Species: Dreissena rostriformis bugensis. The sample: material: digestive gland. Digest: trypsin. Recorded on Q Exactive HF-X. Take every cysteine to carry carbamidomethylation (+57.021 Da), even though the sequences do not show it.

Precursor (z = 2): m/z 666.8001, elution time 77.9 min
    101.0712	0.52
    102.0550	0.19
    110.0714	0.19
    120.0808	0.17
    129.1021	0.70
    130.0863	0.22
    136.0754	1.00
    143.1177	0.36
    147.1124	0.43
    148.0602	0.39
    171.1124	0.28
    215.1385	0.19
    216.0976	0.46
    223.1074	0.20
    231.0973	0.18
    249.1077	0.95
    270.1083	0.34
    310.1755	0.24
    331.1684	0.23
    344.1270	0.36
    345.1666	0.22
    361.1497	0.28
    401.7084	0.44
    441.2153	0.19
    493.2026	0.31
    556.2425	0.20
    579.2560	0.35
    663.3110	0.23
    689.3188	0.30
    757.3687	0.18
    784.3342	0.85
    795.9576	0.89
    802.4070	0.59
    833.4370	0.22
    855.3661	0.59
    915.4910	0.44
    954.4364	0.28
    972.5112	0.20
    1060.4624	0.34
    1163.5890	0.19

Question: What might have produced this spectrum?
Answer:
1. YSQVAPMDMYK, high

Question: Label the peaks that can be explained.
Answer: Imm-Q 101.0712, y1-H2O 129.1021, y1-NH3 130.0863, Imm-Y 136.0754, y1 147.1124, a2 223.1074, y2 310.1755, internal PMD 344.1270, b3-H2O 361.1497, y3 441.2153, y4 556.2425, y6 784.3342, y7 855.3661, y8 954.4364

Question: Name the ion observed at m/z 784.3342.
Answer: What appears at m/z 784.3342 is y6, namely the last 6 residues (PMDMYK), charge 1+.

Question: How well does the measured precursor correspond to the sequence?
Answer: Theoretical m/z 666.8018; mass error -2.5 ppm.